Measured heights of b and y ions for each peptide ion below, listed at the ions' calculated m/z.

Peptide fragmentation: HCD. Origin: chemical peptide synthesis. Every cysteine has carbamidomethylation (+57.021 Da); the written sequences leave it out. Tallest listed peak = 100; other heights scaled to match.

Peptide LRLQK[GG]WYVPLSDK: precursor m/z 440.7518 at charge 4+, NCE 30
	(147.113 18.99) <y1>
	(262.140 12.00) <y2>
	(270.192 7.00) <b2>
	(280.158 38.99) <y5^2>
	(349.172 48.00) <y3>
	(368.210 2.00) <b7^3>
	(377.240 5.00) <b5^2>
	(383.277 3.00) <b3>
	(462.256 27.00) <y4>
	(470.280 10.00) <b6^2>
	(511.335 18.01) <b4>
	(551.811 20.00) <b7^2>
	(559.309 100.00) <y5>
	(601.346 8.00) <b8^2>
	(658.377 2.00) <y6>
	(753.473 9.00) <b5>
	(939.552 6.00) <b6>
	(1102.616 1.00) <b7>

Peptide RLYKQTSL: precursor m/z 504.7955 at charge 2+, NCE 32
	(132.102 19.15) <y1>
	(219.134 61.72) <y2>
	(270.192 14.89) <b2>
	(281.179 2.13) <b4^2>
	(320.182 17.02) <y3>
	(345.208 25.54) <b5^2>
	(395.732 57.47) <b6^2>
	(433.256 82.96) <b3>
	(439.248 48.93) <b7^2>
	(561.351 100.00) <b4>
	(576.335 6.38) <y5>
	(689.409 82.96) <b5>
	(739.398 4.25) <y6>
	(790.457 25.54) <b6>
	(852.483 2.13) <y7>
	(877.489 6.38) <b7>

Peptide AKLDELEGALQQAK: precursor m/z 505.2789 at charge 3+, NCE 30
	(147.113 12.00) <y1>
	(200.139 12.00) <b2>
	(218.150 11.00) <y2>
	(237.637 1.00) <y4^2>
	(279.150 3.00) <b5^2>
	(294.179 20.00) <y5^2>
	(313.223 4.00) <b3>
	(329.698 4.00) <y6^2>
	(335.692 3.00) <b6^2>
	(346.208 24.00) <y3>
	(358.208 3.00) <y7^2>
	(400.213 4.00) <b7^2>
	(428.250 11.00) <b4>
	(428.724 3.00) <b8^2>
	(474.267 56.01) <y4>
	(557.293 48.00) <b5>
	(587.351 77.00) <y5>
	(648.843 1.00) <b12^2>
	(658.388 18.99) <y6>
	(670.377 38.99) <b6>
	(715.410 100.00) <y7>
	(799.420 9.00) <b7>
	(844.452 23.00) <y8>
	(856.441 21.00) <b8>
	(927.478 18.99) <b9>
	(1040.562 2.00) <b10>

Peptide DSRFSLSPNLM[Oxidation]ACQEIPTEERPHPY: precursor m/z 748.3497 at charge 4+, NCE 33
	(182.081 12.00) <y1>
	(279.134 58.98) <y2>
	(359.167 4.00) <b3>
	(397.196 3.00) <b7^2>
	(399.698 2.00) <y6^2>
	(416.193 2.00) <y3>
	(445.722 6.00) <b8^2>
	(502.743 7.00) <b9^2>
	(506.236 2.00) <b4>
	(513.246 4.00) <y4>
	(514.743 2.00) <y8^2>
	(552.588 2.00) <y13^3>
	(559.285 16.00) <b10^2>
	(563.270 35.01) <y9^2>
	(576.267 2.00) <y14^3>
	(593.268 7.00) <b5>
	(619.812 8.00) <y10^2>
	(632.803 2.00) <b11^2>
	(669.347 12.00) <y5>
	(684.333 4.00) <y11^2>
	(706.352 21.00) <b6>
	(733.338 4.00) <y18^3>
	(748.362 100.00) <y12^2>
	(793.384 54.98) <b7>
	(798.389 9.00) <y6>
	(828.378 9.00) <y13^2>
	(863.896 11.00) <y14^2>
	(890.437 2.00) <b8>
	(927.432 3.00) <y7>
	(937.414 4.00) <y15^2>
	(1004.480 29.00) <b9>
	(1028.480 6.00) <y8>
	(1117.564 8.00) <b10>
	(1125.532 70.02) <y9>
	(1238.616 4.00) <y10>
	(1367.659 2.00) <y11>

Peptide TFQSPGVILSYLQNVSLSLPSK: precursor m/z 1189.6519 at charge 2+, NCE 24
	(249.123 7.00) <b2>
	(331.198 100.00) <y3>
	(377.182 14.00) <b3>
	(444.282 13.00) <y4>
	(464.214 25.00) <b4>
	(531.314 28.00) <y5>
	(644.398 14.00) <y6>
	(717.357 27.00) <b7>
	(731.430 37.01) <y7>
	(830.441 21.00) <b8>
	(943.525 14.00) <b9>
	(944.541 22.00) <y9>
	(958.049 81.98) <y18^2>
	(1001.565 21.00) <y19^2>
	(1030.557 10.00) <b10>
	(1065.594 7.00) <y20^2>
	(1072.600 16.00) <y10>
	(1185.684 22.00) <y11>
	(1348.747 18.99) <y12>
	(1434.763 4.00) <b13>
	(1435.779 48.00) <y13>
	(1548.863 37.01) <y14>
	(1647.874 4.00) <b15>
	(1661.947 37.01) <y15>
	(1818.037 6.00) <y17>
	(1915.090 18.99) <y18>